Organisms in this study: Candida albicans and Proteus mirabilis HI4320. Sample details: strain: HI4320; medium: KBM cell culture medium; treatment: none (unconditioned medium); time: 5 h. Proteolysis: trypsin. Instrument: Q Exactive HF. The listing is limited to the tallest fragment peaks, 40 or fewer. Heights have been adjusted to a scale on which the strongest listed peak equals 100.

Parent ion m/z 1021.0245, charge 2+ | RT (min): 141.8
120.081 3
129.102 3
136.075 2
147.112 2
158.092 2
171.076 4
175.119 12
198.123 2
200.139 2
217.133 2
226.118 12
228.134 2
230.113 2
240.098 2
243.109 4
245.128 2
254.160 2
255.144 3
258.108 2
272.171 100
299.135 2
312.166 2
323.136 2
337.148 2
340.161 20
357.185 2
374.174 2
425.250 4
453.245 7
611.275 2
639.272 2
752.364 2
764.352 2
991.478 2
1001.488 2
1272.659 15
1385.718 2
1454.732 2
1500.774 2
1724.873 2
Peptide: STQPQNLPALNLTFEDPR, high
Error: +3.3 ppm | Intensity explained: 85% | Backbone bonds with an ion: 7 of 17 | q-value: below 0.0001 | Species: Proteus mirabilis | Measured neutral mass: 2040.034 Da | Residues the ladder does not order: S1-Q3, P4-N6, P8-L10, N11-L12, T13-D16
What each peak is: immonium F = 120.081, y1-NH3 = 158.092, b2-H2O = 171.076, y1 = 175.119, internal QP-CO = 198.123, internal NL-CO = 200.139, internal QP = 226.118, internal NL = 228.134, internal TQ = 230.113, internal QN = 243.109, y2-H2O = 254.160, y2-NH3 = 255.144, y2 = 272.171, b3-H2O = 299.135, internal PQN = 340.161, internal PQNL = 453.245, b6-NH3 = 639.272, b7-NH3 = 752.364, y6 = 764.352, y8 = 991.478, y11 = 1272.659, y12 = 1385.718, y15 = 1724.873